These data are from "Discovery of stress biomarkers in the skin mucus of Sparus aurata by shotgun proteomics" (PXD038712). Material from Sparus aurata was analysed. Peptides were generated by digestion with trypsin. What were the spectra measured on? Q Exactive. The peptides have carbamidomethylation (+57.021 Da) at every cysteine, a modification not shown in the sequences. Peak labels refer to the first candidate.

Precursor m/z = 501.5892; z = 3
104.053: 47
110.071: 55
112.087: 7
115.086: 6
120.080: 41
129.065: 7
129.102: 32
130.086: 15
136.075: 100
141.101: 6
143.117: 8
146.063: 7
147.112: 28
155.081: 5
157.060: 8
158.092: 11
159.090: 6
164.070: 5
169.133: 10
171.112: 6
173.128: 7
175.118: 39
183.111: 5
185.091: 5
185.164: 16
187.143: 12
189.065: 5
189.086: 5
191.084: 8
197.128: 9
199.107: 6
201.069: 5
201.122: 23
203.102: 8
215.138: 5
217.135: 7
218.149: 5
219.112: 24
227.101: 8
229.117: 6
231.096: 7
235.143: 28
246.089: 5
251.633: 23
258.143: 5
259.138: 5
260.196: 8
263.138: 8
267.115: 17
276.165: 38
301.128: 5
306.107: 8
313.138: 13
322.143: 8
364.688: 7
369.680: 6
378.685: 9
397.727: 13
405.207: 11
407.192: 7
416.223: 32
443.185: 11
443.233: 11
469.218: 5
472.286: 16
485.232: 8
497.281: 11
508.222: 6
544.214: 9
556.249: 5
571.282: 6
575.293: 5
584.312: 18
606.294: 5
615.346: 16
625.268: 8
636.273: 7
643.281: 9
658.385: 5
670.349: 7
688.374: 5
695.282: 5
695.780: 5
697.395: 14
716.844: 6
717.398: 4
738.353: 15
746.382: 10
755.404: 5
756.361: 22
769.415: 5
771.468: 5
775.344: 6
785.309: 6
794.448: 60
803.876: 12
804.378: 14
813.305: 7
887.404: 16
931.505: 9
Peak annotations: 175.118 y1, 670.349 y12 2+, 301.128 b2, 643.281 b5, 322.143 b5 2+, 756.361 b6, 378.685 b6 2+, 158.092 y1-NH3, 625.268 b5-H2O, 313.138 b5-H2O 2+, 738.353 b6-H2O, 369.680 b6-H2O 2+, 110.071 immonium H, 112.087 immonium R-NH3, 136.075 immonium Y
Candidates:
  YHDVQLKLCGGGR, tentative, 50%
  something unlisted, tentative, 50%